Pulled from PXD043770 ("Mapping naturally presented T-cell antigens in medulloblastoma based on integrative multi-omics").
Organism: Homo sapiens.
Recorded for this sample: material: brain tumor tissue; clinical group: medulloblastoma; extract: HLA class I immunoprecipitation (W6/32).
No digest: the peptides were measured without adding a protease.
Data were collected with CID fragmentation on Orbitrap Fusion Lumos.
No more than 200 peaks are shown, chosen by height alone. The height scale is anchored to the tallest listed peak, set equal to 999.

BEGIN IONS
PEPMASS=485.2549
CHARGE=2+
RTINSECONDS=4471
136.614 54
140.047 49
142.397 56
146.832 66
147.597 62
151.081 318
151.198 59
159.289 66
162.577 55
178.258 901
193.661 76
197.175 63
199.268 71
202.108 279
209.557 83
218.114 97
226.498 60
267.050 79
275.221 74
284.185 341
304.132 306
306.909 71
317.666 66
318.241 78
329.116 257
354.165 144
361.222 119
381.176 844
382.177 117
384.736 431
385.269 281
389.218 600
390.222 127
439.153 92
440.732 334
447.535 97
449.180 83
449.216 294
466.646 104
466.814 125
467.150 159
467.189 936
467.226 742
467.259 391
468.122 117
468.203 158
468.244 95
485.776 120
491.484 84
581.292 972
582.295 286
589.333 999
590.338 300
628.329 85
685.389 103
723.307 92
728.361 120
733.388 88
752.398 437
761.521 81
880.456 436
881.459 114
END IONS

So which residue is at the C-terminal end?
The residue is alanine (A).

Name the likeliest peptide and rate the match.
GLAFSLYQA (prob. 98%)

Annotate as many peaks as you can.
218.114 y2+; 361.222 a4+; 381.176 y3+; 382.177 y3+ isotope; 389.218 b4+; 390.222 b4+ isotope; 581.292 y5+; 582.295 y5+ isotope; 589.333 b6+; 590.338 b6+ isotope; 728.361 y6+; 752.398 b7+; 880.456 b8+; 881.459 b8+ isotope

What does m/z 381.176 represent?
At m/z 381.176 the ion is y3+, which denotes the last 3 residues (YQA), charge 1+.

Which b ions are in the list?
b4, b6, b7 and b8.

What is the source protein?
Serpin H1 (SERPINH1, P50454), residues 49 to 57.

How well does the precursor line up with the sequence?
We calculate m/z 485.2556, so the error is -1.5 ppm.